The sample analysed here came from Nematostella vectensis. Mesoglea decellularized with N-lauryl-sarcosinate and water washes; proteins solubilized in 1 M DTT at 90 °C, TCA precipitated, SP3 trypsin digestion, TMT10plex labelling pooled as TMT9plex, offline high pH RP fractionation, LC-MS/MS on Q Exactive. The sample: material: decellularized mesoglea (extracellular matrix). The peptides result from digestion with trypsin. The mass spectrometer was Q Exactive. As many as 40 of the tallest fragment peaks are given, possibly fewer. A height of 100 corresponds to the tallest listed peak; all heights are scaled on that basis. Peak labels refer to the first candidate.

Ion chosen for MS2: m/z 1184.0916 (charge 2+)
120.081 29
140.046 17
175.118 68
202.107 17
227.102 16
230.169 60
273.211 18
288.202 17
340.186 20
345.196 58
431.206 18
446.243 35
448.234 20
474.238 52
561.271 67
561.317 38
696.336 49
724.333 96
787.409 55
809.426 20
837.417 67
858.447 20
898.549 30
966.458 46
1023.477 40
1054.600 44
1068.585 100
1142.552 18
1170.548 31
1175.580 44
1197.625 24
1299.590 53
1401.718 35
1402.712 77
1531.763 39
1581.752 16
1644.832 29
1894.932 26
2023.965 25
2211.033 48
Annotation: 120.081 -> imm. F; 175.118 -> y_1; 227.102 -> internal EP; 230.169 -> intact tag; 288.202 -> y_2; 340.186 -> internal EPL; 345.196 -> b_1; 431.206 -> y_3-NH3; 446.243 -> a_2; 448.234 -> y_3; 474.238 -> b_2; 561.271 -> b_3; 561.317 -> y_4; 696.336 -> a_4; 724.333 -> b_4; 787.409 -> y_6; 809.426 -> a_5; 837.417 -> b_5; 858.447 -> y_7; 966.458 -> b_6; 1023.477 -> b_7; 1068.585 -> y_9; 1142.552 -> a_8; 1170.548 -> b_8; 1175.580 -> precursor-NH3++; 1197.625 -> y_10; 1299.590 -> b_9; 1401.718 -> y_12
Sequence: (+229.16)-DESYLEGFEPLAPEIC(+57.02)LR (99%)
Modifications: a TMT 6/10/11-plex tag on the N-terminus and carbamidomethylation on C16
Calculated mass: 2366.1667 Da
Precursor error: +0.8 ppm
Share of listed intensity explained: 76%
Backbone bonds with an ion: 15 of 17
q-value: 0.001
Source protein: Uncharacterized protein (NEMVEDRAFT_v1g208177, A7S7Y5)
Order not shown by the fragments: P10-L11, P13-E14